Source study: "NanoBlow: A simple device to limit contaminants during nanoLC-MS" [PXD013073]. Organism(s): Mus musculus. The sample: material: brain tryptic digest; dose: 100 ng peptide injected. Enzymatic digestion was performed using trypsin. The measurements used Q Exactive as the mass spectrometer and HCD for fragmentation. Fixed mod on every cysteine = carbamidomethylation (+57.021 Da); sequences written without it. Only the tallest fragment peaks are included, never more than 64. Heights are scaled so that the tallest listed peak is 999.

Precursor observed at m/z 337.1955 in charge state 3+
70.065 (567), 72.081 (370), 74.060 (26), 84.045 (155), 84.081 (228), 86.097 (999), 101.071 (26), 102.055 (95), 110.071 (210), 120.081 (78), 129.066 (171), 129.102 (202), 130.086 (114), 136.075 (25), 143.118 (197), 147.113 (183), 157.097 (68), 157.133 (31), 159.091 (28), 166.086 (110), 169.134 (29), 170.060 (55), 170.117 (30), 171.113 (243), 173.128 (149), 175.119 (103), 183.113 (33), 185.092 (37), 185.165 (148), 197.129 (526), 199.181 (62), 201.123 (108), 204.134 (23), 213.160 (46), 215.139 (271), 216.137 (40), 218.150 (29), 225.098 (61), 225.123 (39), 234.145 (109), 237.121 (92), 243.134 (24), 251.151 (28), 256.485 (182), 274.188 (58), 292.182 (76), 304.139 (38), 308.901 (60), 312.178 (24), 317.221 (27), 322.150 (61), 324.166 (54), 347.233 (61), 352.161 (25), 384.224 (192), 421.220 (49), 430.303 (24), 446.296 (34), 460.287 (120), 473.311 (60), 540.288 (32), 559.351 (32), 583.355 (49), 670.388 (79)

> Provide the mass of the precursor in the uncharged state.
1008.565 Da = 3 × (m/z − 1.00728).

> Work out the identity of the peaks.
imm P = 70.065 | imm V = 72.081 | y1++ = 74.060 | imm E-H2O = 84.045 | imm K-NH3 = 84.081 | imm L/I = 86.097 | a1 = 102.055 | imm H = 110.071 | y1-H2O = 129.102 | y1-NH3 = 130.086 | y1 = 147.113 | PS-CO internal = 157.097 | LS-CO internal = 173.128 | LS-H2O internal = 183.113 | PS internal = 185.092 | VL-CO internal = 185.165 | LS internal = 201.123 | VL internal = 213.160 | a2 = 215.139 | y2-H2O = 216.137 | SH internal = 225.098 | b2-H2O = 225.123 | y2 = 234.145 | b2 = 243.134 | y7+++ = 256.485 | y5++ = 292.182 | PSH-H2O internal = 304.139 | PSH internal = 322.150 | SHV internal = 324.166 | y7++ = 384.224 | PSHV internal = 421.220 | y4 = 446.296 | y5 = 583.355 | y6 = 670.388

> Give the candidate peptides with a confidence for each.
EIPSHVLSK (confidence 0.99)